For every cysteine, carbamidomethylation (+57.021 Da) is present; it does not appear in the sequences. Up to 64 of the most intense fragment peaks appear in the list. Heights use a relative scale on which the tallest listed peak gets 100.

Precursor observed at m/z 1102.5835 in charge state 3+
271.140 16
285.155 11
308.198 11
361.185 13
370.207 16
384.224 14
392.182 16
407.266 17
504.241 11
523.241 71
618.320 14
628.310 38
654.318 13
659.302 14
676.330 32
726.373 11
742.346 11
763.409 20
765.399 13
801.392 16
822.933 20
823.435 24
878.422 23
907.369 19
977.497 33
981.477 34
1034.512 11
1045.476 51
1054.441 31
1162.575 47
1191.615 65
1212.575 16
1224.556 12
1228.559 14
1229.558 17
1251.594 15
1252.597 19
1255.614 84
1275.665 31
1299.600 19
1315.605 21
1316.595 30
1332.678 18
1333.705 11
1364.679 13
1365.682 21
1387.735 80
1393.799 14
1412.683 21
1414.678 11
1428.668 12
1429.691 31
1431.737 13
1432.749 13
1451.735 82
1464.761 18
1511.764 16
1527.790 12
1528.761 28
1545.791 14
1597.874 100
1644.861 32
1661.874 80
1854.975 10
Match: KYTQEIDVGQIGVNVPIPVPLPM[+15.9949]FSFTGSR, probability 0.99
Bonds covered: 14 of 29
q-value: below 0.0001
Measured neutral mass: 3304.729 Da
Order not fixed by the main ion series: K1-D7, P16-I17, P18-V19, P20-L21, P22-M23, S25-R30
Peak labels:
1597.874 → y15-CH4SO
1255.614 → y11
1451.735 → y13
1387.735 → y13-CH4SO
1661.874 → y15
523.241 → y9²⁺
1191.615 → y11-CH4SO
1045.476 → y9
1162.575 → b10
628.310 → y11²⁺
981.477 → y9-CH4SO
977.497 → b8
1644.861 → b15
1275.665 → b11
1528.761 → b14-NH3
823.435 → b15²⁺+i
878.422 → b7
822.933 → b15²⁺
1332.678 → b12
407.266 → internal VPIP
801.392 → y7
370.207 → internal GVNV
271.140 → internal GVN
1545.791 → b14
384.224 → internal IGVN
1432.749 → b13+i
654.318 → y6
1431.737 → b13
1527.790 → b14-H2O
504.241 → b4-NH3
726.373 → y13²⁺
308.198 → internal PIP
1034.512 → b9
285.155 → internal VGQ
Probable co-eluting peptide: DLYANVVLSGGTTM[+15.9949]FSGIADR (2+), giving y3 361.185, b3 392.182, y6 618.320, b6 676.330, y12 1228.559

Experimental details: Sample species: Dreissena polymorpha. Digestion protease: trypsin. Instrument of acquisition: Q Exactive.